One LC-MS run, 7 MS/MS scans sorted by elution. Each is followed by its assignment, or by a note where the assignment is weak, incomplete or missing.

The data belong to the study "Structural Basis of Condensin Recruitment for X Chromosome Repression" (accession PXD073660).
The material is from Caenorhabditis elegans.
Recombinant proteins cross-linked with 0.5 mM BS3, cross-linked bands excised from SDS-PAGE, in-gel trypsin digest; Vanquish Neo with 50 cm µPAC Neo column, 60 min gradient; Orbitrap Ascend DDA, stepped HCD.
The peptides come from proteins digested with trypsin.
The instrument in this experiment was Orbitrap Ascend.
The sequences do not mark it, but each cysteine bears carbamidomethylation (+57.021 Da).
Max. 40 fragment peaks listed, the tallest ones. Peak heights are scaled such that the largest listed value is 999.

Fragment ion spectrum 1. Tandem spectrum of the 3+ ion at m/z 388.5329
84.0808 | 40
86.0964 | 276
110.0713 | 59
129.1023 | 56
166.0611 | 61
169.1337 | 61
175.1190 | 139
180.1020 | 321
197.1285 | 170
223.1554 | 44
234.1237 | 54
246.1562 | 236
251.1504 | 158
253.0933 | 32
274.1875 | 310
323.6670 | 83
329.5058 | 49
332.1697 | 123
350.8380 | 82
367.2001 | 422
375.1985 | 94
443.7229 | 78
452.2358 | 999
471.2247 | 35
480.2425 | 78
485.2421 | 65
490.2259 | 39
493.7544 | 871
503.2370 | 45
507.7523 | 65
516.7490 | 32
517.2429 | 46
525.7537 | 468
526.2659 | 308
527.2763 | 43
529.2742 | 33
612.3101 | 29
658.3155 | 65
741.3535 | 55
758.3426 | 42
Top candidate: LM(+15.99)KERDEAR, high
Modified residues: oxidation on M2 | Bond coverage: 7 of 8
Peaks accounted for: {"Imm-K-NH3": 84.0808, "Imm-L/I": 86.0964, "y1": 175.1190, "b2-CH4SO": 197.1285, "y2": 246.1562, "y5++": 323.6670, "y8+++": 350.8380, "precursor-CH4SO+++": 367.2001, "y3": 375.1985, "y7-NH3++": 443.7229, "y7++": 452.2358, "y4": 490.2259, "y8-CH4SO++": 493.7544, "y8-H2O++": 516.7490, "y8-NH3++": 517.2429, "y8++": 525.7537, "internal-KERD": 529.2742, "y6-NH3": 758.3426}

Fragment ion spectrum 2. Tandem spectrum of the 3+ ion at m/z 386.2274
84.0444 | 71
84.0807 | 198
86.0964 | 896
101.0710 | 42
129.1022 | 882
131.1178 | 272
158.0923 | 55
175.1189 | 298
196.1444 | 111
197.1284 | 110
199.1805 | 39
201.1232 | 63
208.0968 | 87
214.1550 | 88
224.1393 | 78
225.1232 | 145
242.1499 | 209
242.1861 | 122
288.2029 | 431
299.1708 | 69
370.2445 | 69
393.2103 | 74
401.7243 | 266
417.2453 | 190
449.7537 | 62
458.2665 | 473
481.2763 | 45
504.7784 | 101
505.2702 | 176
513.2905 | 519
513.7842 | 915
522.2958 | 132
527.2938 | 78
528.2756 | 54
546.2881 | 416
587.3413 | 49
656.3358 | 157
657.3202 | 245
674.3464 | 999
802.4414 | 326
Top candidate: LQLKQEEIR, high
Modified residues: none | Bond coverage: 8 of 8
Peaks accounted for: {"Imm-E-H2O": 84.0444, "Imm-K-NH3": 84.0807, "Imm-L/I": 86.0964, "Imm-Q": 101.0710, "y1-NH3": 158.0923, "y1": 175.1189, "a2": 214.1550, "b2-H2O": 224.1393, "b2-NH3": 225.1232, "b2": 242.1499, "internal-LK": 242.1861, "y2": 288.2029, "internal-QLK": 370.2445, "y6-NH3++": 393.2103, "y6++": 401.7243, "y3": 417.2453, "y7-NH3++": 449.7537, "y7++": 458.2665, "y8-H2O++": 513.2905, "y8-NH3++": 513.7842, "y8++": 522.2958, "y4-H2O": 528.2756, "y4": 546.2881, "y5-H2O": 656.3358, "y5-NH3": 657.3202, "y5": 674.3464, "y6": 802.4414}

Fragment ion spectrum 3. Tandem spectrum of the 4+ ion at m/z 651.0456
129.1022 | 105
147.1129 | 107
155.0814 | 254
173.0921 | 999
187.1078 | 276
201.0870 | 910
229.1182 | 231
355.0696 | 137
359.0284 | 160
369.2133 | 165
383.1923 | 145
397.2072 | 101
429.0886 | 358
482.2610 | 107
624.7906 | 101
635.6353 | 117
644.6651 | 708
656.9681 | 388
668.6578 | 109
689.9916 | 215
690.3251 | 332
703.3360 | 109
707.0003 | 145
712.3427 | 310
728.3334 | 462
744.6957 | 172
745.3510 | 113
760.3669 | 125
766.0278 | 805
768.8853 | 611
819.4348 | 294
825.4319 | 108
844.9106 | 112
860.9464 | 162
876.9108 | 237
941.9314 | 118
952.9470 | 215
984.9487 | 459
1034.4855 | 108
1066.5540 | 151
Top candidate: none found

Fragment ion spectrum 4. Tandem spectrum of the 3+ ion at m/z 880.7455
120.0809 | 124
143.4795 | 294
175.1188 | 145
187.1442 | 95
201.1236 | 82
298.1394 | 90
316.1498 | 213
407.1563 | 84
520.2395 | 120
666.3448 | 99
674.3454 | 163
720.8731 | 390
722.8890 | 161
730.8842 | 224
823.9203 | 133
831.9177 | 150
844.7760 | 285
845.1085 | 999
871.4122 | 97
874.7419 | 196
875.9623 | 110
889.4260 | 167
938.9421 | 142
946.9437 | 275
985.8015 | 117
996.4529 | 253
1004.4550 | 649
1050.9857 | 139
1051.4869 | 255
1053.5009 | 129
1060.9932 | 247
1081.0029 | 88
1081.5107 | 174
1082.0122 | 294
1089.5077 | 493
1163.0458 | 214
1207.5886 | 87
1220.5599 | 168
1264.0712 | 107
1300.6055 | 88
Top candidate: unassigned

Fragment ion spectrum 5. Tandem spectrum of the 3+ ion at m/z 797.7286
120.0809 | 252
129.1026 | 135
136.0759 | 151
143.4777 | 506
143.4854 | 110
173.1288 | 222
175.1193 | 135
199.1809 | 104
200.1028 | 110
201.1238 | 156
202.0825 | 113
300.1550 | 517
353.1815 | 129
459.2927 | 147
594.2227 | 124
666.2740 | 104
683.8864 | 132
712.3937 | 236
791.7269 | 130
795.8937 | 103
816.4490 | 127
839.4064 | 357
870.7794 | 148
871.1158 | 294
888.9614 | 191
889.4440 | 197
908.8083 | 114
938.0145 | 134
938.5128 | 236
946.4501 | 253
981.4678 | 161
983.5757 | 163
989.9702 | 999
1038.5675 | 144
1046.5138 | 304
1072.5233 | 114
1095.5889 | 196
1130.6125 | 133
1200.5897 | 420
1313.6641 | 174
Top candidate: none found

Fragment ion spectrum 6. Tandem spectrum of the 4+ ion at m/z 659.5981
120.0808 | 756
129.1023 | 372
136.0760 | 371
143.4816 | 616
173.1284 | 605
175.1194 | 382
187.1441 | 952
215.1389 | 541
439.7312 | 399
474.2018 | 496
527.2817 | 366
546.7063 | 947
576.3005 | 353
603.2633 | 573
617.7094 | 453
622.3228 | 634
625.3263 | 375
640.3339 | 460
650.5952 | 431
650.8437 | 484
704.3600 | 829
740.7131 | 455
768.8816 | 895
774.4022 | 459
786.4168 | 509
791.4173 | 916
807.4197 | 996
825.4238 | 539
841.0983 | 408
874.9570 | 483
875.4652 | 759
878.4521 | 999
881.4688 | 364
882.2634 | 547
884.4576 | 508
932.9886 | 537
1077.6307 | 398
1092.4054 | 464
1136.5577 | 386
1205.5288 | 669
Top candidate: unassigned

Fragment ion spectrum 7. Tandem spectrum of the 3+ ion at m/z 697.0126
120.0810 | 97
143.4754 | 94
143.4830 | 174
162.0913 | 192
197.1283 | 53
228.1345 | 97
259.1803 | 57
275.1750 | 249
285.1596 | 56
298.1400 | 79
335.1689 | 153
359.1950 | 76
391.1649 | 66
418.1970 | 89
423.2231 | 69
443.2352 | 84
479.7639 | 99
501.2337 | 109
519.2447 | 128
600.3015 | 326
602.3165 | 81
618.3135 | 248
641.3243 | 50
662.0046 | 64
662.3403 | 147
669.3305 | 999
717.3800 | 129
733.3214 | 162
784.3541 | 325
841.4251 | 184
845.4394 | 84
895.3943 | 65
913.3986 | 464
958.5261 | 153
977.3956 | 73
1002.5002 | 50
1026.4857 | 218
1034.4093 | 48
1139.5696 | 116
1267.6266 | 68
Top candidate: not identified